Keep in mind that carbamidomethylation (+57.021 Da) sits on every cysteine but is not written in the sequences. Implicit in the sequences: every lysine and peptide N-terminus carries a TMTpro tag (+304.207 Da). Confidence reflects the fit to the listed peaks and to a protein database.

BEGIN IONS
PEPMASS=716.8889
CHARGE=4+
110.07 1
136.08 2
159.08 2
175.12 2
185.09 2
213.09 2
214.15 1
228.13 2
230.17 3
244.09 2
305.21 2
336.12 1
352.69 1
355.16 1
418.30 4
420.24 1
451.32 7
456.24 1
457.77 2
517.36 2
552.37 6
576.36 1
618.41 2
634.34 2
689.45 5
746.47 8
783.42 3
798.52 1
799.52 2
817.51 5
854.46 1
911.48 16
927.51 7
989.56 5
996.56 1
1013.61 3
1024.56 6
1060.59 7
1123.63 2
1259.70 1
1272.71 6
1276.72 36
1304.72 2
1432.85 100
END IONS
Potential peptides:
- IYSDAGIVQISPSSTNPDYTK | 90%
PTMs: only the fixed ones
Formula: C115[13C]14H204N26[15N]4O42
Bond coverage: 9 of 20
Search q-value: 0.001
Observed mass: 2863.526 Da
Order not shown by the fragments: Y2-D4, Q9-N16, P17-Y19
Peak assignments: y1 = 451.32 | y2 = 552.37 | y5 = 927.51 | b1 = 418.30 | b4 = 783.42 | b5 = 854.46 | b6 = 911.48 | b7 = 1024.56 | b8 = 1123.63 | a7 = 996.56 | DAG internal = 244.09 | imm(Y) = 136.08 | whole tag = 305.21

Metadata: The sample was digested using trypsin. Data acquired on Orbitrap Exploris 480. Note that fragments of known charge are reported as if singly charged.